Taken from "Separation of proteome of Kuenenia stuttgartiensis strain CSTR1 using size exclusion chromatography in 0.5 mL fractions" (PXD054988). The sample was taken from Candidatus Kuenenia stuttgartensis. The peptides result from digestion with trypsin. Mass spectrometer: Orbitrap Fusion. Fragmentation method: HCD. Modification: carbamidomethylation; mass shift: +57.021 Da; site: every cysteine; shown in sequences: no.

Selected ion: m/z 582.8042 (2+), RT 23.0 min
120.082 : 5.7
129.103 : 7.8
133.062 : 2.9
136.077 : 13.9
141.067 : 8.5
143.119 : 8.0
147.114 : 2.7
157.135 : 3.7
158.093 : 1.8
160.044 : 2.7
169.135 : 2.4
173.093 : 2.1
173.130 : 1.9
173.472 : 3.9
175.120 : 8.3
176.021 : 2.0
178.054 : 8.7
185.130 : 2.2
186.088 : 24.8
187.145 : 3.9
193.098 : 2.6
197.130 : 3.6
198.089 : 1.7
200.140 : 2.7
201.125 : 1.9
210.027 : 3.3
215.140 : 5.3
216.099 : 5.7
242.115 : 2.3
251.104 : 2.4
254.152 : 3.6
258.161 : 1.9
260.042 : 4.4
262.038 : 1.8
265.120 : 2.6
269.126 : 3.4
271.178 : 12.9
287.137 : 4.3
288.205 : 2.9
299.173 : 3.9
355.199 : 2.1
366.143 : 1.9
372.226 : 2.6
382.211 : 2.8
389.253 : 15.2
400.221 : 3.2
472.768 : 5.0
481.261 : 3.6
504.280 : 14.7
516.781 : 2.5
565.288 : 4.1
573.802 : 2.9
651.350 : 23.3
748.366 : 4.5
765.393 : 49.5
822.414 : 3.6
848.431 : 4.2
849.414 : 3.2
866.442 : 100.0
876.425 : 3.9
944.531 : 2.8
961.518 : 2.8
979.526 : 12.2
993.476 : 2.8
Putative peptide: GGALTNFDTIR
Certainty: 99%
Also possible: -
Mods: none
Molecular formula: C50H81N15O17
Mass error: +0.3 ppm
Explained intensity: 72%
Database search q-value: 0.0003
Organism: Kuenenia stuttgartiensis
Measured neutral mass: 1163.594 Da
Peptide ends: one end was not made by the enzyme
Residues the ladder does not order: G1-A3
Fragment annotation:
immonium F	120.082
int. AL-CO	157.135
a_3	158.093
y_1	175.120
int. AL	185.130
b_3	186.088
int. LT-CO	187.145
int. LT-H2O	197.130
int. TN-H2O	198.089
int. LT	215.140
int. TN	216.099
y_2-NH3	271.178
y_2	288.205
b_4	299.173
y_3-NH3	372.226
b_5-H2O	382.211
y_3	389.253
b_5	400.221
y_8-H2O(2+)	481.261
y_4	504.280
y_9-H2O(2+)	516.781
precursor-H2O(2+)	573.802
y_5	651.350
y_6-NH3	748.366
y_6	765.393
y_7-H2O	848.431
y_7-NH3	849.414
y_7	866.442
y_8-H2O	961.518
y_8	979.526